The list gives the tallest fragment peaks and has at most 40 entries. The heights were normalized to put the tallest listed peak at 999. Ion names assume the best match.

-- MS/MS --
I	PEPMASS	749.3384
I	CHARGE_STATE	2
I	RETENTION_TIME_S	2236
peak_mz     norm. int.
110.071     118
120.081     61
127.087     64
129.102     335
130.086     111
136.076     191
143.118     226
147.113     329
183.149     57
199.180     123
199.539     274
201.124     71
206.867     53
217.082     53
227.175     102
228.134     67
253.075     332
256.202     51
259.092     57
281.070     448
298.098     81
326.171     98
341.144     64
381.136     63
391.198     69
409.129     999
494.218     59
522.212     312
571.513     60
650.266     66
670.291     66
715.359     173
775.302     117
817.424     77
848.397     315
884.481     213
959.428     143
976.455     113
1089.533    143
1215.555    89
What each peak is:
147.113,y1 +K
848.397,y8
976.455,y9 +Q
1089.533,y10 +L
281.070,b2 +C[Pyro-carbamidomethyl]H
409.129,b3 +Q
522.212,b4 +L
650.266,b5 +Q
129.102,y1-H2O
130.086,y1-NH3
959.428,y9-NH3
253.075,a2
381.136,a3
494.218,a4
110.071,imm H
Ranking:
- C[Pyro-carbamidomethyl]HQLQTEADDAVK 0.40
Neutral mass: 1496.662 Da

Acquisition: The sample was taken from Schistosoma mansoni. Peptides were generated by digestion with trypsin.